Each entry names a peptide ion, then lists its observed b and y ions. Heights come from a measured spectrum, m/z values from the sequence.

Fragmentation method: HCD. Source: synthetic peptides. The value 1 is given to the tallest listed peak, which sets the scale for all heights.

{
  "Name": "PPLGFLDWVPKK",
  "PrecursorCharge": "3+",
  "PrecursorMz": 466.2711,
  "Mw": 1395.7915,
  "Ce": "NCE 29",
  "ms2": [
  {"MZ": 147.113, "y": 0.075, "ann": "y(1)"},
  {"MZ": 186.634, "y": 0.028, "ann": "y(3)²⁺"},
  {"MZ": 236.168, "y": 0.035, "ann": "y(4)²⁺"},
  {"MZ": 275.208, "y": 0.066, "ann": "y(2)"},
  {"MZ": 308.197, "y": 0.028, "ann": "b(3)"},
  {"MZ": 329.208, "y": 0.130, "ann": "y(5)²⁺"},
  {"MZ": 365.218, "y": 0.056, "ann": "b(4)"},
  {"MZ": 372.261, "y": 1.000, "ann": "y(3)"},
  {"MZ": 386.721, "y": 0.062, "ann": "y(6)²⁺"},
  {"MZ": 443.263, "y": 0.024, "ann": "y(7)²⁺"},
  {"MZ": 471.329, "y": 0.218, "ann": "y(4)"},
  {"MZ": 512.287, "y": 0.388, "ann": "b(5)"},
  {"MZ": 545.308, "y": 0.018, "ann": "y(9)²⁺"},
  {"MZ": 601.850, "y": 0.022, "ann": "y(10)²⁺"},
  {"MZ": 625.371, "y": 0.174, "ann": "b(6)"},
  {"MZ": 650.377, "y": 0.130, "ann": "y(11)²⁺"},
  {"MZ": 657.408, "y": 0.133, "ann": "y(5)"},
  {"MZ": 740.398, "y": 0.454, "ann": "b(7)"},
  {"MZ": 772.435, "y": 0.162, "ann": "y(6)"},
  {"MZ": 926.477, "y": 0.173, "ann": "b(8)"},
  {"MZ": 1025.546, "y": 0.019, "ann": "b(9)"},
  {"MZ": 1089.609, "y": 0.029, "ann": "y(9)"}
]
}

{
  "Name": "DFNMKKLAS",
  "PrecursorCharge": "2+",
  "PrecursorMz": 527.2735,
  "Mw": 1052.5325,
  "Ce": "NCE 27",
  "ms2": [
  {"MZ": 106.050, "y": 0.847, "ann": "y(1)"},
  {"MZ": 177.087, "y": 0.298, "ann": "y(2)"},
  {"MZ": 263.103, "y": 0.365, "ann": "b(2)"},
  {"MZ": 377.146, "y": 0.394, "ann": "b(3)"},
  {"MZ": 396.226, "y": 0.533, "ann": "y(7)²⁺"},
  {"MZ": 439.234, "y": 0.122, "ann": "b(7)²⁺"},
  {"MZ": 469.760, "y": 1.000, "ann": "y(8)²⁺"},
  {"MZ": 474.752, "y": 0.729, "ann": "b(8)²⁺"},
  {"MZ": 508.186, "y": 0.084, "ann": "b(4)"},
  {"MZ": 546.361, "y": 0.248, "ann": "y(5)"},
  {"MZ": 677.401, "y": 0.234, "ann": "y(6)"},
  {"MZ": 764.376, "y": 0.152, "ann": "b(6)"},
  {"MZ": 791.444, "y": 0.375, "ann": "y(7)"},
  {"MZ": 877.460, "y": 0.206, "ann": "b(7)"},
  {"MZ": 948.497, "y": 0.090, "ann": "b(8)"}
]
}

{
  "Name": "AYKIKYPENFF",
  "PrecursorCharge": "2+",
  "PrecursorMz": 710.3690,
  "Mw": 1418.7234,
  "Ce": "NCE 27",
  "ms2": [
  {"MZ": 166.086, "y": 0.230, "ann": "y(1)"},
  {"MZ": 235.108, "y": 0.221, "ann": "b(2)"},
  {"MZ": 313.155, "y": 0.731, "ann": "y(2)"},
  {"MZ": 363.203, "y": 0.252, "ann": "b(3)"},
  {"MZ": 427.198, "y": 0.068, "ann": "y(3)"},
  {"MZ": 476.287, "y": 0.750, "ann": "b(4)"},
  {"MZ": 497.274, "y": 0.298, "ann": "b(8)²⁺"},
  {"MZ": 554.295, "y": 0.246, "ann": "b(9)²⁺"},
  {"MZ": 593.319, "y": 0.639, "ann": "y(9)²⁺"},
  {"MZ": 604.382, "y": 0.186, "ann": "b(5)"},
  {"MZ": 627.830, "y": 0.599, "ann": "b(10)²⁺"},
  {"MZ": 653.293, "y": 1.000, "ann": "y(5)"},
  {"MZ": 674.850, "y": 0.151, "ann": "y(10)²⁺"},
  {"MZ": 767.445, "y": 0.628, "ann": "b(6)"},
  {"MZ": 816.356, "y": 0.582, "ann": "y(6)"},
  {"MZ": 944.451, "y": 0.727, "ann": "y(7)"},
  {"MZ": 993.540, "y": 0.274, "ann": "b(8)"},
  {"MZ": 1057.535, "y": 0.857, "ann": "y(8)"},
  {"MZ": 1107.583, "y": 0.369, "ann": "b(9)"},
  {"MZ": 1185.630, "y": 0.427, "ann": "y(9)"},
  {"MZ": 1254.652, "y": 0.076, "ann": "b(10)"}
]
}

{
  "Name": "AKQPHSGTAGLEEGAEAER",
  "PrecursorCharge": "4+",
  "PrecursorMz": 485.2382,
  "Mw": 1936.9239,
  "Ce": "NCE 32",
  "ms2": [
  {"MZ": 110.071, "y": 0.171, "ann": "imm. H"},
  {"MZ": 175.119, "y": 0.273, "ann": "y(1)"},
  {"MZ": 200.139, "y": 0.138, "ann": "b(2)"},
  {"MZ": 288.143, "y": 0.074, "ann": "y(5)²⁺"},
  {"MZ": 304.162, "y": 0.199, "ann": "y(2)"},
  {"MZ": 316.654, "y": 0.039, "ann": "y(6)²⁺"},
  {"MZ": 328.198, "y": 0.091, "ann": "b(3)"},
  {"MZ": 375.199, "y": 0.787, "ann": "y(3)"},
  {"MZ": 404.209, "y": 0.048, "ann": "b(8)²⁺"},
  {"MZ": 436.218, "y": 0.035, "ann": "b(13)³⁺"},
  {"MZ": 439.728, "y": 0.043, "ann": "b(9)²⁺"},
  {"MZ": 468.238, "y": 0.835, "ann": "b(10)²⁺"},
  {"MZ": 504.241, "y": 1.000, "ann": "y(4)"},
  {"MZ": 505.234, "y": 0.232, "ann": "y(15)³⁺"},
  {"MZ": 524.780, "y": 0.695, "ann": "b(11)²⁺"},
  {"MZ": 575.278, "y": 0.396, "ann": "y(5)"},
  {"MZ": 589.302, "y": 0.572, "ann": "b(12)²⁺"},
  {"MZ": 632.300, "y": 0.973, "ann": "y(6)"},
  {"MZ": 645.302, "y": 0.044, "ann": "y(13)²⁺"},
  {"MZ": 653.823, "y": 0.122, "ann": "b(13)²⁺"},
  {"MZ": 682.334, "y": 0.224, "ann": "b(14)²⁺"},
  {"MZ": 761.342, "y": 0.458, "ann": "y(7)"},
  {"MZ": 807.411, "y": 0.050, "ann": "b(8)"},
  {"MZ": 878.448, "y": 0.037, "ann": "b(9)"},
  {"MZ": 890.385, "y": 0.056, "ann": "y(8)"},
  {"MZ": 935.469, "y": 0.172, "ann": "b(10)"},
  {"MZ": 1048.553, "y": 0.083, "ann": "b(11)"}
]
}

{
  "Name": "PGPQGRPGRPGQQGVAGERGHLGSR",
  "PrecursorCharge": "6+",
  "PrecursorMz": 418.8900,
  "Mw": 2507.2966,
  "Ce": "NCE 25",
  "ms2": [
  {"MZ": 155.081, "y": 0.098, "ann": "b(2)"},
  {"MZ": 175.119, "y": 0.021, "ann": "y(1)"},
  {"MZ": 216.632, "y": 0.088, "ann": "y(4)²⁺"},
  {"MZ": 262.151, "y": 0.022, "ann": "y(2)"},
  {"MZ": 297.161, "y": 0.036, "ann": "b(6)²⁺"},
  {"MZ": 319.172, "y": 0.257, "ann": "y(3)"},
  {"MZ": 347.185, "y": 0.128, "ann": "y(10)³⁺"},
  {"MZ": 380.193, "y": 0.028, "ann": "b(4)"},
  {"MZ": 395.879, "y": 0.044, "ann": "b(12)³⁺"},
  {"MZ": 432.257, "y": 0.075, "ann": "y(4)"},
  {"MZ": 438.566, "y": 0.091, "ann": "b(13)³⁺"},
  {"MZ": 457.573, "y": 0.271, "ann": "b(14)³⁺"},
  {"MZ": 484.755, "y": 0.245, "ann": "y(9)²⁺"},
  {"MZ": 490.596, "y": 0.090, "ann": "b(15)³⁺"},
  {"MZ": 514.275, "y": 0.040, "ann": "b(16)³⁺"},
  {"MZ": 520.273, "y": 1.000, "ann": "y(10)²⁺"},
  {"MZ": 533.282, "y": 0.089, "ann": "b(17)³⁺"},
  {"MZ": 569.807, "y": 0.112, "ann": "y(11)²⁺"},
  {"MZ": 598.318, "y": 0.077, "ann": "y(12)²⁺"},
  {"MZ": 685.855, "y": 0.039, "ann": "b(14)²⁺"}
]
}

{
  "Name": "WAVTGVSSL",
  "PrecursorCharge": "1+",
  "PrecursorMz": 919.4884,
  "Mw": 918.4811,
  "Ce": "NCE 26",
  "ms2": [
  {"MZ": 132.102, "y": 0.006, "ann": "y(1)"},
  {"MZ": 219.134, "y": 0.032, "ann": "y(2)"},
  {"MZ": 258.124, "y": 0.236, "ann": "b(2)"},
  {"MZ": 306.166, "y": 0.161, "ann": "y(3)"},
  {"MZ": 357.192, "y": 0.212, "ann": "b(3)"},
  {"MZ": 405.234, "y": 0.029, "ann": "y(4)"},
  {"MZ": 458.240, "y": 0.229, "ann": "b(4)"},
  {"MZ": 462.256, "y": 0.102, "ann": "y(5)"},
  {"MZ": 515.261, "y": 0.868, "ann": "b(5)"},
  {"MZ": 563.304, "y": 0.682, "ann": "y(6)"},
  {"MZ": 614.330, "y": 1.000, "ann": "b(6)"},
  {"MZ": 662.372, "y": 0.239, "ann": "y(7)"},
  {"MZ": 701.362, "y": 0.235, "ann": "b(7)"},
  {"MZ": 733.409, "y": 0.025, "ann": "y(8)"},
  {"MZ": 788.394, "y": 0.153, "ann": "b(8)"}
]
}

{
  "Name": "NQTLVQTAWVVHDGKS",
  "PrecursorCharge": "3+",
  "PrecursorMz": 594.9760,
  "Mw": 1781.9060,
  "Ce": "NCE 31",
  "ms2": [
  {"MZ": 106.050, "y": 0.043, "ann": "y(1)"},
  {"MZ": 243.109, "y": 1.000, "ann": "b(2)"},
  {"MZ": 291.166, "y": 0.173, "ann": "y(3)"},
  {"MZ": 321.664, "y": 0.092, "ann": "y(6)²⁺"},
  {"MZ": 344.156, "y": 0.217, "ann": "b(3)"},
  {"MZ": 406.193, "y": 0.274, "ann": "y(4)"},
  {"MZ": 457.241, "y": 0.084, "ann": "b(4)"},
  {"MZ": 464.238, "y": 0.373, "ann": "y(8)²⁺"},
  {"MZ": 499.756, "y": 0.099, "ann": "y(9)²⁺"},
  {"MZ": 543.252, "y": 0.679, "ann": "y(5)"},
  {"MZ": 550.280, "y": 0.224, "ann": "y(10)²⁺"},
  {"MZ": 556.309, "y": 0.240, "ann": "b(5)"},
  {"MZ": 614.309, "y": 0.402, "ann": "y(11)²⁺"},
  {"MZ": 642.321, "y": 0.743, "ann": "y(6)"},
  {"MZ": 663.844, "y": 0.587, "ann": "y(12)²⁺"},
  {"MZ": 720.386, "y": 0.282, "ann": "y(13)²⁺"},
  {"MZ": 741.389, "y": 0.683, "ann": "y(7)"},
  {"MZ": 770.910, "y": 0.342, "ann": "y(14)²⁺"},
  {"MZ": 927.468, "y": 0.931, "ann": "y(8)"},
  {"MZ": 998.505, "y": 0.395, "ann": "y(9)"},
  {"MZ": 1099.553, "y": 0.566, "ann": "y(10)"},
  {"MZ": 1227.612, "y": 0.119, "ann": "y(11)"}
]
}

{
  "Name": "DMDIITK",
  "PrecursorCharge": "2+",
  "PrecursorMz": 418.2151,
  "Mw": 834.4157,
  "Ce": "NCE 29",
  "ms2": [
  {"MZ": 147.113, "y": 0.299, "ann": "y(1)"},
  {"MZ": 247.075, "y": 0.185, "ann": "b(2)"},
  {"MZ": 248.160, "y": 0.712, "ann": "y(2)"},
  {"MZ": 360.702, "y": 0.023, "ann": "y(6)²⁺"},
  {"MZ": 361.245, "y": 0.322, "ann": "y(3)"},
  {"MZ": 362.102, "y": 0.248, "ann": "b(3)"},
  {"MZ": 474.329, "y": 0.192, "ann": "y(4)"},
  {"MZ": 475.186, "y": 0.045, "ann": "b(4)"},
  {"MZ": 589.356, "y": 1.000, "ann": "y(5)"},
  {"MZ": 720.396, "y": 0.199, "ann": "y(6)"}
]
}

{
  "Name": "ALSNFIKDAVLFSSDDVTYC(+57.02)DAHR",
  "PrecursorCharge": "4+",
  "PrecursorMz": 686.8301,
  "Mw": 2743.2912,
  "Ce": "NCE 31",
  "ms2": [
  {"MZ": 175.119, "y": 0.449, "ann": "y(1)"},
  {"MZ": 185.128, "y": 0.310, "ann": "b(2)"},
  {"MZ": 312.178, "y": 0.060, "ann": "y(2)"},
  {"MZ": 383.215, "y": 0.216, "ann": "y(3)"},
  {"MZ": 411.172, "y": 0.125, "ann": "y(6)²⁺"},
  {"MZ": 445.243, "y": 0.096, "ann": "b(8)²⁺"},
  {"MZ": 461.695, "y": 0.123, "ann": "y(7)²⁺"},
  {"MZ": 480.761, "y": 0.119, "ann": "b(9)²⁺"},
  {"MZ": 498.242, "y": 0.194, "ann": "y(4)"},
  {"MZ": 511.230, "y": 0.060, "ann": "y(8)²⁺"},
  {"MZ": 533.272, "y": 0.130, "ann": "b(5)"},
  {"MZ": 568.743, "y": 0.075, "ann": "y(9)²⁺"},
  {"MZ": 626.257, "y": 0.102, "ann": "y(10)²⁺"},
  {"MZ": 646.356, "y": 0.193, "ann": "b(6)"},
  {"MZ": 658.273, "y": 0.538, "ann": "y(5)"},
  {"MZ": 669.773, "y": 0.239, "ann": "y(11)²⁺"},
  {"MZ": 713.289, "y": 0.646, "ann": "y(12)²⁺"},
  {"MZ": 786.823, "y": 0.391, "ann": "y(13)²⁺"},
  {"MZ": 821.336, "y": 0.610, "ann": "y(6)"},
  {"MZ": 843.365, "y": 0.191, "ann": "y(14)²⁺"},
  {"MZ": 889.478, "y": 0.268, "ann": "b(8)"},
  {"MZ": 922.384, "y": 1.000, "ann": "y(7)"},
  {"MZ": 960.515, "y": 0.573, "ann": "b(9)"},
  {"MZ": 962.489, "y": 0.109, "ann": "b(18)²⁺"},
  {"MZ": 1021.452, "y": 0.208, "ann": "y(8)"},
  {"MZ": 1059.583, "y": 0.483, "ann": "b(10)"},
  {"MZ": 1136.479, "y": 0.202, "ann": "y(9)"},
  {"MZ": 1172.667, "y": 0.073, "ann": "b(11)"},
  {"MZ": 1338.538, "y": 0.097, "ann": "y(11)"},
  {"MZ": 1425.570, "y": 0.103, "ann": "y(12)"}
]
}

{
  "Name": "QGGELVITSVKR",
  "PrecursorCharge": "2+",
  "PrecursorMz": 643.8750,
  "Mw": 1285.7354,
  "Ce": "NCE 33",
  "ms2": [
  {"MZ": 175.119, "y": 0.230, "ann": "y(1)"},
  {"MZ": 186.087, "y": 0.109, "ann": "b(2)"},
  {"MZ": 243.109, "y": 0.045, "ann": "b(3)"},
  {"MZ": 303.214, "y": 0.051, "ann": "y(2)"},
  {"MZ": 352.227, "y": 0.032, "ann": "y(6)²⁺"},
  {"MZ": 372.151, "y": 0.114, "ann": "b(4)"},
  {"MZ": 401.761, "y": 0.032, "ann": "y(7)²⁺"},
  {"MZ": 402.282, "y": 0.039, "ann": "y(3)"},
  {"MZ": 458.303, "y": 0.041, "ann": "y(8)²⁺"},
  {"MZ": 485.235, "y": 0.057, "ann": "b(5)"},
  {"MZ": 489.314, "y": 0.153, "ann": "y(4)"},
  {"MZ": 551.335, "y": 0.039, "ann": "y(10)²⁺"},
  {"MZ": 579.846, "y": 0.033, "ann": "y(11)²⁺"},
  {"MZ": 584.304, "y": 0.047, "ann": "b(6)"},
  {"MZ": 590.362, "y": 0.555, "ann": "y(5)"},
  {"MZ": 697.388, "y": 0.008, "ann": "b(7)"},
  {"MZ": 703.446, "y": 1.000, "ann": "y(6)"},
  {"MZ": 802.515, "y": 0.616, "ann": "y(7)"},
  {"MZ": 915.599, "y": 0.280, "ann": "y(8)"},
  {"MZ": 1044.641, "y": 0.053, "ann": "y(9)"},
  {"MZ": 1101.663, "y": 0.117, "ann": "y(10)"},
  {"MZ": 1158.684, "y": 0.111, "ann": "y(11)"}
]
}

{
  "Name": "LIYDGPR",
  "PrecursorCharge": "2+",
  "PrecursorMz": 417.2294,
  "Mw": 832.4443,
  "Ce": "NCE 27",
  "ms2": [
  {"MZ": 175.119, "y": 0.018, "ann": "y(1)"},
  {"MZ": 227.175, "y": 0.141, "ann": "b(2)"},
  {"MZ": 272.172, "y": 0.008, "ann": "y(2)"},
  {"MZ": 304.145, "y": 0.016, "ann": "y(5)²⁺"},
  {"MZ": 329.193, "y": 0.413, "ann": "y(3)"},
  {"MZ": 360.687, "y": 0.006, "ann": "y(6)²⁺"},
  {"MZ": 390.239, "y": 0.002, "ann": "b(3)"},
  {"MZ": 444.220, "y": 0.109, "ann": "y(4)"},
  {"MZ": 505.266, "y": 0.001, "ann": "b(4)"},
  {"MZ": 607.283, "y": 1.000, "ann": "y(5)"},
  {"MZ": 720.367, "y": 0.118, "ann": "y(6)"}
]
}

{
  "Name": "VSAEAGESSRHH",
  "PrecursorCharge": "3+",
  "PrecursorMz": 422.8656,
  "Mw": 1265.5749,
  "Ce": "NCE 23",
  "ms2": [
  {"MZ": 156.077, "y": 0.284, "ann": "y(1)"},
  {"MZ": 187.108, "y": 0.148, "ann": "b(2)"},
  {"MZ": 405.186, "y": 0.101, "ann": "y(7)²⁺"},
  {"MZ": 440.705, "y": 0.163, "ann": "y(8)²⁺"},
  {"MZ": 505.226, "y": 0.183, "ann": "y(9)²⁺"},
  {"MZ": 540.745, "y": 0.590, "ann": "y(10)²⁺"},
  {"MZ": 584.260, "y": 1.000, "ann": "y(11)²⁺"},
  {"MZ": 809.365, "y": 0.064, "ann": "y(7)"}
]
}

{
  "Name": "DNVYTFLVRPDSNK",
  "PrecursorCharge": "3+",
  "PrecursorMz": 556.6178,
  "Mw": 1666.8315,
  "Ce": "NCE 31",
  "ms2": [
  {"MZ": 147.113, "y": 0.157, "ann": "y(1)"},
  {"MZ": 230.077, "y": 0.957, "ann": "b(2)"},
  {"MZ": 261.156, "y": 0.059, "ann": "y(2)"},
  {"MZ": 329.146, "y": 0.140, "ann": "b(3)"},
  {"MZ": 348.188, "y": 0.147, "ann": "y(3)"},
  {"MZ": 358.688, "y": 0.025, "ann": "y(6)²⁺"},
  {"MZ": 408.222, "y": 0.041, "ann": "y(7)²⁺"},
  {"MZ": 463.215, "y": 0.013, "ann": "y(4)"},
  {"MZ": 464.764, "y": 0.096, "ann": "y(8)²⁺"},
  {"MZ": 538.298, "y": 0.366, "ann": "y(9)²⁺"},
  {"MZ": 560.267, "y": 0.093, "ann": "y(5)"},
  {"MZ": 588.822, "y": 0.961, "ann": "y(10)²⁺"},
  {"MZ": 670.354, "y": 1.000, "ann": "y(11)²⁺"},
  {"MZ": 716.369, "y": 0.100, "ann": "y(6)"},
  {"MZ": 719.888, "y": 0.270, "ann": "y(12)²⁺"},
  {"MZ": 815.437, "y": 0.150, "ann": "y(7)"},
  {"MZ": 928.521, "y": 0.136, "ann": "y(8)"},
  {"MZ": 1075.589, "y": 0.104, "ann": "y(9)"},
  {"MZ": 1176.637, "y": 0.053, "ann": "y(10)"}
]
}